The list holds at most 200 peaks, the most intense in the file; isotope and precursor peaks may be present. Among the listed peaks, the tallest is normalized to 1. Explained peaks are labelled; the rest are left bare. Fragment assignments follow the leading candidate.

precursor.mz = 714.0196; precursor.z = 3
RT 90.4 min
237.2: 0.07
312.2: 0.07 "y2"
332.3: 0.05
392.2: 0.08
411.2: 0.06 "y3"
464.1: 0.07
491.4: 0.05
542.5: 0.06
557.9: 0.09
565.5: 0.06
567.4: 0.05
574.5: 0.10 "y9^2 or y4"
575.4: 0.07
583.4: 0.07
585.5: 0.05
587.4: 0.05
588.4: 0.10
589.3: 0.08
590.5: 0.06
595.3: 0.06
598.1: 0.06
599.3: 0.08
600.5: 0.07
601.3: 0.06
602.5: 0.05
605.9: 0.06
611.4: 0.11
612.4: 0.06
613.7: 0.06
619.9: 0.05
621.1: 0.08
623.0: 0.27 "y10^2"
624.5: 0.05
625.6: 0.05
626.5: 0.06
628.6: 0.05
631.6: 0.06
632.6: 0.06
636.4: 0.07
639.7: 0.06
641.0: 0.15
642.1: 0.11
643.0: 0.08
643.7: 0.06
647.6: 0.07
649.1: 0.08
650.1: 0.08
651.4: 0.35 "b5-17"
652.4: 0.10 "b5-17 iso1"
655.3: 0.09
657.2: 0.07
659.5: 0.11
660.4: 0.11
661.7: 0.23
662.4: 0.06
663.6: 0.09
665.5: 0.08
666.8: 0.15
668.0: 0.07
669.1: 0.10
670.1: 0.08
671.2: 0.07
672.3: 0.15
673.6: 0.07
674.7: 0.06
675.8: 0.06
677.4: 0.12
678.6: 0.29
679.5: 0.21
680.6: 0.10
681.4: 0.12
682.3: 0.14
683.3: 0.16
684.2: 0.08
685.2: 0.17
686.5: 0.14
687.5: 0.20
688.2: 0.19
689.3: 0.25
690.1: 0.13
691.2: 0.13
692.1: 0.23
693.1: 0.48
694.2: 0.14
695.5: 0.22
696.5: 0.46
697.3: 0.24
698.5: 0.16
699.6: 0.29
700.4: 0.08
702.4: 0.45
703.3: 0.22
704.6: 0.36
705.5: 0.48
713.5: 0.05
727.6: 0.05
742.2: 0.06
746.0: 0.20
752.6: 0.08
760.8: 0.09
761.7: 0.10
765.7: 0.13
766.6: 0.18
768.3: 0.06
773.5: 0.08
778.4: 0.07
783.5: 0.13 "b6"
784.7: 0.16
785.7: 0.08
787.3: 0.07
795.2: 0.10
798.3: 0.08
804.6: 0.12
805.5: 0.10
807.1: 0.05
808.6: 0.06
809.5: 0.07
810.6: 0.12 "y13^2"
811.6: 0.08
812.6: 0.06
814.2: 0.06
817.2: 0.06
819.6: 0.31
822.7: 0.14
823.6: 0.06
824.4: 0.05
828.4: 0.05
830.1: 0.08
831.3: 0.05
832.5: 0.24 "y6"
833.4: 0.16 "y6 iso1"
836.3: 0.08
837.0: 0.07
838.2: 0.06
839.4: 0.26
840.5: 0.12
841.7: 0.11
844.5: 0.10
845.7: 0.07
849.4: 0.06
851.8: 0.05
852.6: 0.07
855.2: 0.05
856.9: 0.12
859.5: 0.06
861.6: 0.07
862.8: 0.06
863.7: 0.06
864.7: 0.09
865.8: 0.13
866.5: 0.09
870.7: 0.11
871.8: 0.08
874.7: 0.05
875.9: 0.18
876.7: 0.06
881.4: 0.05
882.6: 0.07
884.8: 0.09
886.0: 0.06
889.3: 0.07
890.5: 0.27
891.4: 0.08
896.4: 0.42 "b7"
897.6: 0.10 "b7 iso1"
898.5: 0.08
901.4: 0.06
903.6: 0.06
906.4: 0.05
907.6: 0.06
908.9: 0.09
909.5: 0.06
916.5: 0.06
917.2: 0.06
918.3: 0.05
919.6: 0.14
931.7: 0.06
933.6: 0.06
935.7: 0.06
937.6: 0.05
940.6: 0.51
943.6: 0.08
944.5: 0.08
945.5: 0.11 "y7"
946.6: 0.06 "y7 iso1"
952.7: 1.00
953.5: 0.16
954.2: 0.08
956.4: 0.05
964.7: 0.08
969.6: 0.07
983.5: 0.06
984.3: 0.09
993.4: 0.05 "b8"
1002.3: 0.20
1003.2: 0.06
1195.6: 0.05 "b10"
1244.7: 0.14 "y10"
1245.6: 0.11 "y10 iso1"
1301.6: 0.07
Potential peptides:
  [+57.0215]-HVINFDLPSDIEEYVHR - low
  HVINFD[+57.0215]LPSDIEEYVHR - very low
  H[+57.0215]VINFDLPSDIEEYVHR - very low
Positional isomers that this scan does not fully resolve.
Measured neutral mass: 2139.037 Da

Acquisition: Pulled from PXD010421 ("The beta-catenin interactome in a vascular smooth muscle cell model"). The specimen is from Rattus norvegicus. Sample details: strain: A10 (ATCC CRL-1476); material: aortic vascular smooth muscle cells; medium: high glucose DMEM with 10% fetal bovine serum; treatment: anti-beta-catenin antibody pull-down; extract: immunoprecipitate eluate. Proteins were proteolysed with trypsin. Fragmentation: CID; instrument: LTQ Orbitrap Elite. Fragment tolerance: 0.5 m/z.